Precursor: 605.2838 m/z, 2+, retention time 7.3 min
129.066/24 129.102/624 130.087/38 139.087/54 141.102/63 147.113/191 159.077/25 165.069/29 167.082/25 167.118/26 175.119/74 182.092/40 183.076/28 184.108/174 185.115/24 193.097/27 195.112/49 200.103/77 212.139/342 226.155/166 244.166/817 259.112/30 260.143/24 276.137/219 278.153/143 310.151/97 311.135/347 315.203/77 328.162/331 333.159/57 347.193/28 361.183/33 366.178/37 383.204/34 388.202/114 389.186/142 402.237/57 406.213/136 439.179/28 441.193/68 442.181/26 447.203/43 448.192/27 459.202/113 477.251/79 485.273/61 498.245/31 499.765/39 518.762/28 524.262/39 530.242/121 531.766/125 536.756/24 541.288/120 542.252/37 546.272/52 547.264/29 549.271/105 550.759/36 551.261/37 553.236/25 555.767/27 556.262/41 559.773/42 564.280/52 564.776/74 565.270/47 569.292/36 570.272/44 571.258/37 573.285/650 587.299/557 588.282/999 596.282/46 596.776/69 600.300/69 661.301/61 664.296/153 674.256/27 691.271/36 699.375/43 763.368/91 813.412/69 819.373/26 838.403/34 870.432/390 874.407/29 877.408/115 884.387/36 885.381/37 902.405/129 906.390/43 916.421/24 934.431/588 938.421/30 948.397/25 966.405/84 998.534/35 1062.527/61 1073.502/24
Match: M(+15.99)KGNVDM(+15.99)SAPK
Chance of being right: 99%
Modifications: oxidation on M1 and oxidation on M7 | Chemical formula: C48H84N14O18S2 | Calculated monoisotopic mass: 1208.5529 Da | Precursor mass error: +0.1 ppm | Matched intensity: 53% | Backbone bonds with an ion: 10 of 10 | Precursor neutral mass: 1208.553 Da | Order not fixed by the main ion series: none
Marked peaks: y1 147.113; y2 244.166; y3 315.203; y4 402.237; y5 549.271; y6 664.296; y7 763.368; y8 877.408; y9 934.431; y10 1062.527; y10++ 531.766; b2 276.137; b3 333.159; b4 447.203; b5 546.272; b6 661.301; b8++ 448.192; b9 966.405; y1-H2O 129.102; y1-NH3 130.087; y2-H2O 226.155; y5-CH4SO 485.273; y6-CH4SO 600.300; y8-CH4SO 813.412; y9-CH4SO 870.432; y9-H2O 916.421; y9-NH3++ 459.202; y10-CH4SO 998.534; y10-CH4SO++ 499.765; b2-CH4SO 212.139; b2-NH3 259.112; b4-CH4SO 383.204; b8-H2O++ 439.179; b9-CH4SO 902.405; b9-H2O 948.397; prec-CH4SO++ 573.285; prec-H2O++ 596.282; prec-NH3++ 596.776

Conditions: Recorded for this sample: strain: H9c2. Proteins were proteolysed with trypsin. For these spectra the fragmentation method was HCD.